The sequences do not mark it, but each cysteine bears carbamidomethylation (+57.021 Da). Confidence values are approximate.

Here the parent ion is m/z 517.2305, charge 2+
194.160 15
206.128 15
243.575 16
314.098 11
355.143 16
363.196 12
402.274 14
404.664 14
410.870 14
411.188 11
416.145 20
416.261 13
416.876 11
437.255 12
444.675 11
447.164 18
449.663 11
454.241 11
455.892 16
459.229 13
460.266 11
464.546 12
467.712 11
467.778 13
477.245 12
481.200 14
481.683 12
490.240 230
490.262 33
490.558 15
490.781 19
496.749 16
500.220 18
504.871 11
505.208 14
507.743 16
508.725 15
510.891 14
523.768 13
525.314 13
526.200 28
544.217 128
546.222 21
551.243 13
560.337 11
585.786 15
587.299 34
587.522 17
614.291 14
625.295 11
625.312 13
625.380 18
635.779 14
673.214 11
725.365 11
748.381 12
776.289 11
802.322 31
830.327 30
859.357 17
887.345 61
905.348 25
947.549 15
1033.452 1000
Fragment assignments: 447.164 [y3 +Y(+79.97)GK], 544.217 [y4 +P], 490.240 [b4], 587.299 [b5 +P], 830.327 [b6 +Y(+79.97)], 887.345 [b7 +G], 1033.452 [prec]
Proposed peptide: ARFDPY(+79.97)GK (0.98)
Modified residues: phosphorylation on Y6 | Calculated mass: 1032.4430 Da | Precursor error: +3.3 ppm | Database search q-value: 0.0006 | Protein match: Cysteine-rich PDZ-binding protein (CRIPT, Q9P021) | Protein positions: 45-52 | Observed mass: 1032.446 Da

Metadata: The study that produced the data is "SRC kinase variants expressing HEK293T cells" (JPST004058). Source organism: Homo sapiens. Sample conditions: strain: HEK293T; material: cell lysate; extract: TiO2 phosphopeptide enrichment. The peptides come from proteins digested with trypsin.